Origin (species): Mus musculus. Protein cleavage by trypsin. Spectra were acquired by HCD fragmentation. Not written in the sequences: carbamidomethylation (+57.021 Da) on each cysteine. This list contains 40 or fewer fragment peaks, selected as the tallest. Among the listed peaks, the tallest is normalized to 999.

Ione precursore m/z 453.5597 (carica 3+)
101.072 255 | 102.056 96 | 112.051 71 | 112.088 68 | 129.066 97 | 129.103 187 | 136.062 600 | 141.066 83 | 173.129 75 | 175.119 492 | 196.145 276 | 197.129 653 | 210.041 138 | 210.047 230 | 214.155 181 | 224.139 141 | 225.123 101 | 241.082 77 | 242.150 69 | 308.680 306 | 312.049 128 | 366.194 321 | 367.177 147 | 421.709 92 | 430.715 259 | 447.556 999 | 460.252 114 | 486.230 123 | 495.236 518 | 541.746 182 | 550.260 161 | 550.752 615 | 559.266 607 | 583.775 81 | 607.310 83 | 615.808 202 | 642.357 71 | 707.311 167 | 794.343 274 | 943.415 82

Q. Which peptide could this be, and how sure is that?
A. QLQEEDRGIDR, probability 0.99

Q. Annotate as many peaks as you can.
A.
101.072,a1
102.056,imm(E)
112.088,imm(R-NH3)
175.119,y1
214.155,a2
224.139,b2-H2O
225.123,b2-NH3
242.150,b2
308.680,y5²⁺
366.194,y6²⁺
421.709,y7-H2O²⁺
430.715,y7²⁺
447.556,p-H2O³⁺
460.252,y4
486.230,y8-H2O²⁺
495.236,y8²⁺
550.260,y9-H2O²⁺
550.752,y9-NH3²⁺
559.266,y9²⁺
583.775,b10-H2O²⁺
615.808,y10²⁺

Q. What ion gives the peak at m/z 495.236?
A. The ion y8²⁺ accounts for m/z 495.236: the last 8 residues (EEDRGIDR), charge 2+.

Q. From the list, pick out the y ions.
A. y1, y4, y5, y6, y7, y8, y9 and y10.